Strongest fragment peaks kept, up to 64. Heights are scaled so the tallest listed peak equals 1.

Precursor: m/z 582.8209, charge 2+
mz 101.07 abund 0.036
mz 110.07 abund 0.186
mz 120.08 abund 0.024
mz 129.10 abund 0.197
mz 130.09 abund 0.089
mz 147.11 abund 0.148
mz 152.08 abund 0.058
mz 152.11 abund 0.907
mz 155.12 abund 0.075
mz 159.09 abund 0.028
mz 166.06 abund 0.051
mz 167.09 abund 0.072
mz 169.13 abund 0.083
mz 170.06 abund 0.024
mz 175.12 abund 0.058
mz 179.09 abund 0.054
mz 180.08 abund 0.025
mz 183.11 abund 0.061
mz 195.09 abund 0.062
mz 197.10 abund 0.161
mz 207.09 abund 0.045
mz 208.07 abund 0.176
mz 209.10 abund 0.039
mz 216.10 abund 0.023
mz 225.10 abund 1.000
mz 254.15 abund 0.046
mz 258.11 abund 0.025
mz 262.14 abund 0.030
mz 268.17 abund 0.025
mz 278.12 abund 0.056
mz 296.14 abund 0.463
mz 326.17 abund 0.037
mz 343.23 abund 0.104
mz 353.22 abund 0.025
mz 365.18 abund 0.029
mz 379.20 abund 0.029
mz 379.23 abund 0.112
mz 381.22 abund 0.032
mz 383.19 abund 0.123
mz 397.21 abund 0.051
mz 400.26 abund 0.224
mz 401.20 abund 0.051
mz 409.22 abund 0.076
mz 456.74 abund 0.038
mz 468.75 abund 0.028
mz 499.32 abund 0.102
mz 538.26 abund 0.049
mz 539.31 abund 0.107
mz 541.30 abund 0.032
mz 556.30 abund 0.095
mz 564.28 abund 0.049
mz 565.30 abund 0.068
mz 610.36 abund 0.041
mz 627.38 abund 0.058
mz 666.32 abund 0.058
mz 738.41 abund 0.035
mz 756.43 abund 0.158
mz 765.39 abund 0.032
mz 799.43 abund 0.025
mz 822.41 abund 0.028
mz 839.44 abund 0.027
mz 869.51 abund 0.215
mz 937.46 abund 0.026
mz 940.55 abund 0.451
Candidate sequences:
* SHAIEQVGK(cr)K [confident, 99%]
Mods: crotonylation on K9; Formula: C51H85N15O16; Calculated mass: 1163.6299 Da; Precursor mass error: -2.3 ppm; Protein's organism: Escherichia coli; Observed mass: 1163.627 Da
Peaks accounted for: 101.07 imm. Q; 110.07 imm. H; 129.10 y1-H2O+; 130.09 y1-NH3+; 147.11 y1+; 197.10 a2+; 207.09 b2-H2O+; 209.10 int(HA); 225.10 b2+; 254.15 int(GK(cr)); 258.11 int(EQ); 278.12 b3-H2O+; 296.14 b3+; 343.23 y2+; 353.22 int(VGK(cr)); 381.22 a4+; 400.26 y3+; 409.22 b4+; 499.32 y4+; 538.26 b5+; 539.31 y9++; 627.38 y5+; 666.32 b6+; 738.41 y6-H2O+; 756.43 y6+; 765.39 b7+; 822.41 b8+; 869.51 y7+; 940.55 y8+

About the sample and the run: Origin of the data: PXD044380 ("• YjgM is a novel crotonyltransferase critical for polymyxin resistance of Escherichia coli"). Taxon: Escherichia coli. Recorded for this sample: material: whole-cell protein; genotype: wild type; extract: crotonyl-lysine peptide enrichment. Proteolysis was carried out with trypsin. These are HCD spectra acquired on Q Exactive.